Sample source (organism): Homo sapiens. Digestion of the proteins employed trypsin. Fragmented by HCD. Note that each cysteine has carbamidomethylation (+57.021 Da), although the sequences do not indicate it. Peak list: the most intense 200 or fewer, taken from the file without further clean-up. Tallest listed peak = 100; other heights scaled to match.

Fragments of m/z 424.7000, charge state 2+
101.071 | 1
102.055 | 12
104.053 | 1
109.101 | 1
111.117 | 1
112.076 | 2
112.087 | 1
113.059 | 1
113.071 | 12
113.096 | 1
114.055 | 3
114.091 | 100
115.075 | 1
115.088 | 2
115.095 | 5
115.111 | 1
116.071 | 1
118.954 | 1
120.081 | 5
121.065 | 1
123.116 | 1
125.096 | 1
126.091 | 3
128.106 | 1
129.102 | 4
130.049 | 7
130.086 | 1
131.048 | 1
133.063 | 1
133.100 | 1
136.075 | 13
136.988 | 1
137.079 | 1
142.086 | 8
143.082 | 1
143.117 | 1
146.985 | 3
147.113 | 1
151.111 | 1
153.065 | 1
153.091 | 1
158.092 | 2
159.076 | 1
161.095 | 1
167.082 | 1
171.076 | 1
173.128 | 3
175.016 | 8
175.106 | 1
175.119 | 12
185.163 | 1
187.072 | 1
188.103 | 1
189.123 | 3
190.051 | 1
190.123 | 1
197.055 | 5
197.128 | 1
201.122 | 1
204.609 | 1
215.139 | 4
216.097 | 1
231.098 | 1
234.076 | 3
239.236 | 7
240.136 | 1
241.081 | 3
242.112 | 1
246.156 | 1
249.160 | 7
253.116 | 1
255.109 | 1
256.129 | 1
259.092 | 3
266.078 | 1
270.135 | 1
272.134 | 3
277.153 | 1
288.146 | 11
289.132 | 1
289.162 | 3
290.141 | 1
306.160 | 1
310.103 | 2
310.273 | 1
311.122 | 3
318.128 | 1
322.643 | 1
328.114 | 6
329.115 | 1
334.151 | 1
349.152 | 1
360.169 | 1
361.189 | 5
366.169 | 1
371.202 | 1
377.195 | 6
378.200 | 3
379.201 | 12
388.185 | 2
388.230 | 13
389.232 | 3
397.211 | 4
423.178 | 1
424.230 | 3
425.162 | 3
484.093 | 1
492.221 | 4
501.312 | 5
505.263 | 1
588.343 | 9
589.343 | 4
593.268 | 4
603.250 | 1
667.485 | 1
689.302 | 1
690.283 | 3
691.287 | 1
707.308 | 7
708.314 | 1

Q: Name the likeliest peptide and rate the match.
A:
1) (+42.01)-VNTDAMR - very strong

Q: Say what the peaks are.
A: 114.091 = a1, 175.119 = y1, 288.146 = y2-H2O, 142.086 = b1, 707.308 = y6, 377.195 = y3, 115.095 = a1 iso1, 492.221 = y4, 593.268 = y5, 378.200 = y3 iso1, 690.283 = y6-NH3, 158.092 = y1-NH3, 708.314 = y6 iso1, 306.160 = y2, 159.076 = int DA-CO, 104.053 = imm. M, 256.129 = b2, 689.302 = y6-H2O, 289.132 = y2-NH3, 691.287 = y6-NH3 iso1, 187.072 = int DA, 112.087 = imm. R-NH3, 216.097 = int NT, 360.169 = y3-NH3, 188.103 = int NT-CO

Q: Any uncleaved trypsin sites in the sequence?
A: Missed cleavages: none.